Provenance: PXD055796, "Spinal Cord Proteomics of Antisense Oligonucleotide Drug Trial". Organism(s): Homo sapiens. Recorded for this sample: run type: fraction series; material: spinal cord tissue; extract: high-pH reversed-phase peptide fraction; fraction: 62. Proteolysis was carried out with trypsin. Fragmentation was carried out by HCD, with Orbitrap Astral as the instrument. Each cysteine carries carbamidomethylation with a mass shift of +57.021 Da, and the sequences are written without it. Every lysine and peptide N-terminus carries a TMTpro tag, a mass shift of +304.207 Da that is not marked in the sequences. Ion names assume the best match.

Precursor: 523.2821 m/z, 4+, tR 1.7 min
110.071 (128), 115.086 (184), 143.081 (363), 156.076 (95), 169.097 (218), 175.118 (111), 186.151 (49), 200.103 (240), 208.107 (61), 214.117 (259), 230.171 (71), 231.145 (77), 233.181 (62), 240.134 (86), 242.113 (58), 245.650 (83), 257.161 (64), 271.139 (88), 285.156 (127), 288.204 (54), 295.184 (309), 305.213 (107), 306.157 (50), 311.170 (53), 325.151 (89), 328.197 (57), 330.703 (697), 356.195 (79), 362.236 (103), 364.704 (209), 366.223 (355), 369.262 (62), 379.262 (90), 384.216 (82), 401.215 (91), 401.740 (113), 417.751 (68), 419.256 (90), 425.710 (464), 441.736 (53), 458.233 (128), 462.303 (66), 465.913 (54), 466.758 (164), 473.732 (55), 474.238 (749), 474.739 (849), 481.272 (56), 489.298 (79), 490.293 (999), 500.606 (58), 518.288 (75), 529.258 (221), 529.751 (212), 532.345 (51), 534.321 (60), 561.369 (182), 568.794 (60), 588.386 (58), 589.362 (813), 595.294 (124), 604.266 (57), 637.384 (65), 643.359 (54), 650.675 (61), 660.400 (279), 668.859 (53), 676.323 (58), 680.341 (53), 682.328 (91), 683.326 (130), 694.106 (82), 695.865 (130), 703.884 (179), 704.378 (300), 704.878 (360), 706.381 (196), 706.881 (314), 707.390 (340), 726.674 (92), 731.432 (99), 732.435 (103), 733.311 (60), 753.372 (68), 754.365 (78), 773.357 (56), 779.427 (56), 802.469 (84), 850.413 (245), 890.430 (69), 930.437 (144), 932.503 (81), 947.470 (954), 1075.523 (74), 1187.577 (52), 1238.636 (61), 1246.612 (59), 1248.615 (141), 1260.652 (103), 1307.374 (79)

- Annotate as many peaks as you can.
  175.118,y1 +R
401.215,y3 +PE
458.233,y4 +G
595.294,y5 +H
682.328,y6 +S
753.372,y7 +A
850.413,y8 +P
425.710,y8++
947.470,y9 +P
474.238,y9++
1075.523,y10 +Q
680.341,y14++
362.236,b1 +G
490.293,b2 +Q
589.362,b3 +V
660.400,b4 +A
731.432,b5 +A
802.469,b6 +A
930.437,y9-NH3
529.258,y10-H2O++
529.751,y10-NH3++
462.303,a2
561.369,a3
214.117,AAA internal
271.139,AAQ internal
285.156,AAAA internal
110.071,Imm-H
305.213,tag ion
474.739,y9++ iso1

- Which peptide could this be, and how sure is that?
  {"GQVAAAAAAQPPASHGPER": "99%"}

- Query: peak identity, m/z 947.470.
  Identity of m/z 947.470: y9 - the last 9 residues (PPASHGPER), charge 1+.

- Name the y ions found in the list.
  y1, y3, y4, y5, y6, y7, y8, y9, y10 and y14.

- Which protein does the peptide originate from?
  BAG family molecular chaperone regulator 3 (BAG3, O95817), residues 152 to 170.

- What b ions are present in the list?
  b1, b2, b3, b4, b5 and b6.